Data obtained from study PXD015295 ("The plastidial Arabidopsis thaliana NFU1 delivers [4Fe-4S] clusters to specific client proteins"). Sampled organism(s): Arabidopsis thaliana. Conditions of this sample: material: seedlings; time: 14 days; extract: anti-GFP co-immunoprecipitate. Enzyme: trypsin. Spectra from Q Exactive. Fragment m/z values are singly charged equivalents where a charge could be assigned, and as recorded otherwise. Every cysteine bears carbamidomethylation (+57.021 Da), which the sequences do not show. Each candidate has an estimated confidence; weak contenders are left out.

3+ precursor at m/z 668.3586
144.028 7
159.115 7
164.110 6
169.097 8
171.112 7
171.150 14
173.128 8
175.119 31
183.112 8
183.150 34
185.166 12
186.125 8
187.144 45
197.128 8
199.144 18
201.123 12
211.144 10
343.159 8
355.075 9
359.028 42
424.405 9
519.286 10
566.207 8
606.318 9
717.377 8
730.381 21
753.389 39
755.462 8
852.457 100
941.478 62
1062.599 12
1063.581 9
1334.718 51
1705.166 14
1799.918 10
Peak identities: 852.457 -> y8, 941.478 -> b9, 753.389 -> y7, 183.150 -> int PI-CO, 175.119 -> y1, 730.381 -> b7, 199.144 -> b2, 171.150 -> a2, 201.123 -> int IS, 1062.599 -> y10, 211.144 -> int PI, 519.286 -> y5, 606.318 -> y6, 173.128 -> int IS-CO, 183.112 -> int IS-H2O, 171.112 -> int IG
Call: VVIGM(ox)VDPNPIVFSSGISR - good, 90%
Modified residues: oxidation on M5
Chemical formula: C89H147N23O27S
Monoisotopic mass: 2002.0557 Da
Precursor mass error: -0.9 ppm
Explained intensity: 59%
Bonds covered: 8 of 18
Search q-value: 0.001
Observed mass: 2002.054 Da
Order taken from the database: I3-D7, P8-N9, P10-I11, S15-S18